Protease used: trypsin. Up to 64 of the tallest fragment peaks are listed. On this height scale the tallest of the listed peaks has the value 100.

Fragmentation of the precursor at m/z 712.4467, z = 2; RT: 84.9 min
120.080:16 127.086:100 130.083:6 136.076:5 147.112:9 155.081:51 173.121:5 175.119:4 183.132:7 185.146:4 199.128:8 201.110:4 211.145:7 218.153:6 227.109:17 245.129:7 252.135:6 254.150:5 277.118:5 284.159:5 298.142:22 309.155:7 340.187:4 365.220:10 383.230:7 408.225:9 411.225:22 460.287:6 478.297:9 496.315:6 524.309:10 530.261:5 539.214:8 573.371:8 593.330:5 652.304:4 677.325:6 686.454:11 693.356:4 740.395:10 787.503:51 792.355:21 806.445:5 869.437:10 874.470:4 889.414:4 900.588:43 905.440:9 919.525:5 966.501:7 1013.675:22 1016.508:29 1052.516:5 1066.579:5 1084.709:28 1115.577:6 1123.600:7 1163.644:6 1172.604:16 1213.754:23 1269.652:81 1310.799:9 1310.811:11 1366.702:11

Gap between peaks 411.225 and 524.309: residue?
Gap 113.084: leucine or isoleucine (L/I), residue mass 113.084.

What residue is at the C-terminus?
Arginine (R)

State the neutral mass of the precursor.
Subtract 1.00728 from the m/z and multiply the result by 2: 1422.879 Da.

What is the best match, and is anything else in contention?
IPEALITLLAITR (very high)

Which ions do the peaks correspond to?
m/z 175.12: y1
m/z 211.15: b2
m/z 298.14: int PEA
m/z 340.19: b3
m/z 383.23: a4
m/z 411.23: b4
m/z 460.29: y4
m/z 496.32: a5
m/z 524.31: b5
m/z 573.37: y5
m/z 686.45: y6
m/z 787.50: y7
m/z 900.59: y8
m/z 1013.68: y9
m/z 1084.71: y10
m/z 1213.75: y11
m/z 1310.80: y12

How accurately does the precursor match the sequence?
A theoretical m/z of 712.4478 puts the error at -1.5 ppm.

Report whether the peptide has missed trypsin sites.
No missed cleavages.

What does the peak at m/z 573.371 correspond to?
It is y5 at m/z 573.371: the last 5 residues (LAITR), charge 1+.

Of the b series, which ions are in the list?
b2, b3, b4 and b5.